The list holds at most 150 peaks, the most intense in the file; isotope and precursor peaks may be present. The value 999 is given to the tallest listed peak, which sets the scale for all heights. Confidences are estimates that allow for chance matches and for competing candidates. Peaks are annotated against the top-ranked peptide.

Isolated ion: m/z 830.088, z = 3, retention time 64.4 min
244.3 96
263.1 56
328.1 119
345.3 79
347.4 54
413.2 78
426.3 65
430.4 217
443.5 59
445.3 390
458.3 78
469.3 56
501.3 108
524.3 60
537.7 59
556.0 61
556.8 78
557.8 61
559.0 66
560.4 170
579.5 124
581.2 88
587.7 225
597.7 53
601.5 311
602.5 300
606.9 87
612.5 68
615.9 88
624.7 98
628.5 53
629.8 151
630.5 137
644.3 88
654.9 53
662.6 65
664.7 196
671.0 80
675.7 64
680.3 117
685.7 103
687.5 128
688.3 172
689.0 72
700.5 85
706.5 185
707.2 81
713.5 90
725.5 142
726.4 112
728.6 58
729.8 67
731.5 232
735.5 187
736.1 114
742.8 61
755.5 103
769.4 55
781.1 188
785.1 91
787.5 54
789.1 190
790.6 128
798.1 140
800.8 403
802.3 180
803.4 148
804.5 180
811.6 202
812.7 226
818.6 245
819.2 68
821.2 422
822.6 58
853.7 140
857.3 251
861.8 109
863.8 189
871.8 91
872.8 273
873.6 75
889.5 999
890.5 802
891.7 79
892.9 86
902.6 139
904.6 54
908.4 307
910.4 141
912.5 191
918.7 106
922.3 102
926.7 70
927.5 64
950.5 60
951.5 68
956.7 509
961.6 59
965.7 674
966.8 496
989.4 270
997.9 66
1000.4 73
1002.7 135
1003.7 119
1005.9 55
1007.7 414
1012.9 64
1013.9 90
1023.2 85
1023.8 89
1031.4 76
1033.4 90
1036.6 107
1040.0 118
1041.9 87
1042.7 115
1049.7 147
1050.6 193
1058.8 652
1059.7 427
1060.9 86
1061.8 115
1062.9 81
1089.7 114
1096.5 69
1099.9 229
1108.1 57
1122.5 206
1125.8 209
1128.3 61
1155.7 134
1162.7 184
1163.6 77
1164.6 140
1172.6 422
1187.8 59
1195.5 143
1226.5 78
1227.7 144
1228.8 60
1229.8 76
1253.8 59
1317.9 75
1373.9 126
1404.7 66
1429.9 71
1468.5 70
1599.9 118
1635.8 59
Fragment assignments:
  347.4 y3
  889.5 y8
  445.3 y8^2
  1002.7 y9
  581.2 y11^2
  630.5 y12^2
  908.4 y17^2
  965.7 y18^2
  1058.8 y20^2
  430.4 b4
  902.6 b8
  1229.8 b11
  1429.9 b13
  1599.9 b15
  800.8 b15^2
  1122.5 b21^2
  458.3 y4-H2O
  1042.7 y10-NH3
  956.7 y18-H2O^2
  413.2 b4-NH3
  345.3 a3
Top candidate: (pyro)-QNFGEDEVTIIVTGLPQTSETVK 99%
Elemental formula: C109H174N26O40 | Calculated monoisotopic mass: 2487.2381 Da | Bonds covered: 12 of 22 | Protein match: Vitellogenin-1 (Yp1, P02843)

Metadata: Sample organism: Drosophila melanogaster. Affinity purification mass spectrometry of crosslinked Polycomb complex subunits from Drosophila embryo nuclei was used to identify alternative PRC2 forms and variant PRC1 complexes. Tagged bait proteins were purified with BioTAP-XL tandem affinity purification or a split-tag approach that requires two subunits to be tagged at once. The sample: material: embryo nuclear extract; time: 12 to 24 h embryos; treatment: bait Ez and jing (split-tag); genotype: split-tag transgenic line; method: split-tag affinity purification. Proteolysis: trypsin. Peptides were fragmented with CID. MS2 resolution: low (0.5 m/z tolerance).